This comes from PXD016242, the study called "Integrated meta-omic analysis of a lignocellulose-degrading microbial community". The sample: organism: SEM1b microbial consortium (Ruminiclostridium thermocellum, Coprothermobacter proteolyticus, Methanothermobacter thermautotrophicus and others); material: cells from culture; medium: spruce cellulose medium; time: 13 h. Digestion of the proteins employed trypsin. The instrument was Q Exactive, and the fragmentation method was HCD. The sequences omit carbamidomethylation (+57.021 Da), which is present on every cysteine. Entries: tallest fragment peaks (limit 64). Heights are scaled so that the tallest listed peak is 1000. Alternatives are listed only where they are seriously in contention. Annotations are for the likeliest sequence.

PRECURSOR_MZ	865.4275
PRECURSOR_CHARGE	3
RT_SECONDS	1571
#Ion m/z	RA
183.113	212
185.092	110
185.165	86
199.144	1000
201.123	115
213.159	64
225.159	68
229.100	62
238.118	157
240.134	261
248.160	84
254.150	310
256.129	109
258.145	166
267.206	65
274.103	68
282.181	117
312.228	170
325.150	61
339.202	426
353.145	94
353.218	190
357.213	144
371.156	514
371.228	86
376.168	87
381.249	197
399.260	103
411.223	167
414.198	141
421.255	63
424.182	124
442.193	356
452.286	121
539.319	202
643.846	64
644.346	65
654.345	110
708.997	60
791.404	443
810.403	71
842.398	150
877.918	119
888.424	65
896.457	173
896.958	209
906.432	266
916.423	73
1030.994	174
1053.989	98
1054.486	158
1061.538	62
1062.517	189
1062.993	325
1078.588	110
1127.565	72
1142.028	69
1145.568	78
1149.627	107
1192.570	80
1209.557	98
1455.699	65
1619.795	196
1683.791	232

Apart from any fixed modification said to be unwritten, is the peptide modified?
Yes, modified as follows: oxidation on M15 and deamidation on N18.

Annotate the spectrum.
248.160 -> y2 +TK, 411.223 -> y3 +Y, 539.319 -> y4 +K, 654.345 -> y5 +D, 791.404 -> y6 +H, 906.432 -> y7 +N[+0.9840], 1062.517 -> y9 +GV, 1209.557 -> y10 +M[+15.9949], 1455.699 -> y12 +FV, 1683.791 -> y14 +PM, 842.398 -> y14++, 877.918 -> y15++ +A, 1062.993 -> y19++, 1142.028 -> y21++ +SA, 199.144 -> b2 +VV, 312.228 -> b3 +I, 399.260 -> b4 +S, 888.424 -> y7-H2O, 1619.795 -> y14-CH4SO, 810.403 -> y14-CH4SO++, 1030.994 -> y19-CH4SO++, 1053.989 -> y19-H2O++, 1054.486 -> y19-NH3++, 381.249 -> b4-H2O, 452.286 -> b5-H2O, 183.113 -> internal-IS-H2O, 185.092 -> internal-PS, 185.165 -> internal-VI-CO, 201.123 -> internal-IS, 213.159 -> internal-VI, 229.100 -> internal-PM, 238.118 -> internal-SAP-H2O, 256.129 -> internal-SAP, 274.103 -> internal-SAD, 371.156 -> internal-PSAD, 371.228 -> internal-VISA, 376.168 -> internal-PMF, 442.193 -> internal-PSADA

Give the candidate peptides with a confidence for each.
VVISAPSADAPMFVM[+15.9949]GVN[+0.9840]HDKYTK
Posterior probability: 99%

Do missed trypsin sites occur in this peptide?
After K21; 1 in total.